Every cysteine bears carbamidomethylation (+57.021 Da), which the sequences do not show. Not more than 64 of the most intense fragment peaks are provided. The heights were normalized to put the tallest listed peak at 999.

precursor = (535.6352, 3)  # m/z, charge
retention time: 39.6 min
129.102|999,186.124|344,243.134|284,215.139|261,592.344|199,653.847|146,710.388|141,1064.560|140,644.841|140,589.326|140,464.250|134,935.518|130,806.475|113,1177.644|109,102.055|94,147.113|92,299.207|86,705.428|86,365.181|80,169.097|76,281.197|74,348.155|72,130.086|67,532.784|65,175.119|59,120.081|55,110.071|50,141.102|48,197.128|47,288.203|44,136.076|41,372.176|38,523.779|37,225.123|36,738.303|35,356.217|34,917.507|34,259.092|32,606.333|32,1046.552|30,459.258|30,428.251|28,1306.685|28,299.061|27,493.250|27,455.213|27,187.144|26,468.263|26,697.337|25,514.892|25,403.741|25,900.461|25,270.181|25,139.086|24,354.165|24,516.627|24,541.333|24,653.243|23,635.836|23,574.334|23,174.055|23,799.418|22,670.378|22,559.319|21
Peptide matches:
#1 GKIELEETIKVW(+31.99)K	0.90
Modified residues: dioxidation on W12
Chemical formula: C73H121N17O23
Calculated mass: 1603.8821 Da
Precursor error: +1.0 ppm
Intensity explained: 89%
Bond coverage: 12 of 12
From protein: NADH dehydrogenase [ubiquinone] 1 alpha subcomplex subunit 6 (NDUFA6, P56556)
Location: 86-98
Organism: Homo sapiens
Precursor neutral mass: 1603.884 Da
Matched peaks: 102.06 is imm E | 129.10 is y(1)-H2O | 130.09 is y(1)-NH3 | 141.10 is b(3)-H2O²⁺ | 147.11 is y(1) | 169.10 is b(2)-NH3 | 186.12 is b(2) | 187.14 is internal TI-CO | 197.13 is internal TI-H2O | 215.14 is internal TI | 225.12 is internal IE-H2O | 243.13 is internal IE | 259.09 is internal EE | 281.20 is b(3)-H2O | 299.21 is b(3) | 348.16 is y(2)-NH3 | 354.17 is internal ELE-H2O | 356.22 is internal IEL | 365.18 is y(2) | 372.18 is internal ELE | 403.74 is y(6)²⁺ | 428.25 is b(4) | 459.26 is y(7)-H2O²⁺ | 464.25 is y(3) | 468.26 is y(7)²⁺ | 516.63 is y(12)³⁺ | 523.78 is y(8)-H2O²⁺ | 532.78 is y(8)²⁺ | 541.33 is b(5) | 559.32 is internal IKVW(+31.99) | 574.33 is y(4)-H2O | 589.33 is y(9)²⁺ | 592.34 is y(4) | 644.84 is y(10)-H2O²⁺ | 653.85 is y(10)²⁺ | 670.38 is b(6) | 705.43 is y(5) | 710.39 is y(11)²⁺ | 799.42 is b(7) | 806.48 is y(6) | 900.46 is b(8) | 917.51 is y(7)-H2O | 935.52 is y(7) | 1046.55 is y(8)-H2O | 1064.56 is y(8) | 1177.64 is y(9) | 1306.69 is y(10)

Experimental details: The sample derives from Homo sapiens. The digestion used trypsin. Recorded with HCD fragmentation (instrument: Q Exactive).